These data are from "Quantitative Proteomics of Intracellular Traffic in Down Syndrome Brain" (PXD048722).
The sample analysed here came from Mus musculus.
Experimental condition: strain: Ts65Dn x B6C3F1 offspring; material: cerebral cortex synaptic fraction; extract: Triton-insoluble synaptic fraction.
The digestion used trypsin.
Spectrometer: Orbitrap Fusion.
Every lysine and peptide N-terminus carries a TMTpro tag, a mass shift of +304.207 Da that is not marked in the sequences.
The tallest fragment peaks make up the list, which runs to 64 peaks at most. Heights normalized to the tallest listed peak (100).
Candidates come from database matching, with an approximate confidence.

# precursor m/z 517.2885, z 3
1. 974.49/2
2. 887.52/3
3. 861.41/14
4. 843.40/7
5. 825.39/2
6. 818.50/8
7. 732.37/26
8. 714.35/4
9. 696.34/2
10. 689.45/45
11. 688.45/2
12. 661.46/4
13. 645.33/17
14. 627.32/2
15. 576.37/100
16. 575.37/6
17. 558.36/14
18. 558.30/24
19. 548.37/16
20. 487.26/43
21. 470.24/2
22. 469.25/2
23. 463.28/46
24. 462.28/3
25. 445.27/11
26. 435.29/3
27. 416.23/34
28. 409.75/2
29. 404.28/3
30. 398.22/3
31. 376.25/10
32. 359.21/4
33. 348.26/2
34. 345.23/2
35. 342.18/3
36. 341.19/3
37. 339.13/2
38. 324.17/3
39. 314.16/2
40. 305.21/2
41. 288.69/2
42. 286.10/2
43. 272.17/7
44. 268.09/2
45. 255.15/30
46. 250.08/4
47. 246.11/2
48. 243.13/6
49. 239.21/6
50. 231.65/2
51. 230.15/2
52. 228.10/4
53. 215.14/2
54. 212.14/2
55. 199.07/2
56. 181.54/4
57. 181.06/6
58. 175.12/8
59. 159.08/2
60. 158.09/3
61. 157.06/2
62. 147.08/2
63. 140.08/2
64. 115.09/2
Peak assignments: 175.12 y1 +R; 272.17 y2 +P; 359.21 y3 +S; 416.23 y4 +G; 487.26 y5 +A; 558.30 y6 +A; 645.33 y7 +S; 732.37 y8 +S; 861.41 y9 +E; 974.49 y10 +L; 376.25 b1 +A; 463.28 b2 +S; 576.37 b3 +L; 689.45 b4 +L; 818.50 b5 +E; 158.09 y1-NH3; 255.15 y2-NH3; 341.19 y3-H2O; 342.18 y3-NH3; 398.22 y4-H2O; 469.25 y5-H2O; 470.24 y5-NH3; 627.32 y7-H2O; 314.16 y7-H2O^2; 714.35 y8-H2O; 843.40 y9-H2O; 445.27 b2-H2O; 558.36 b3-H2O; 887.52 b6-H2O; 348.26 a1; 435.29 a2; 548.37 a3; 661.46 a4; 159.08 internal SA; 215.14 internal LE-CO; 228.10 internal SSA-H2O; 243.13 internal LE; 246.11 internal SSA; 305.21 whole tag
Leading candidate: ASLLESSAAGSPR
Est. probability: 99%
Calculated monoisotopic mass: 1548.8432 Da
Precursor error: +0.3 ppm
Bonds covered: 12 of 12
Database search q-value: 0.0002
Species: Mus musculus
Observed mass: 1548.844 Da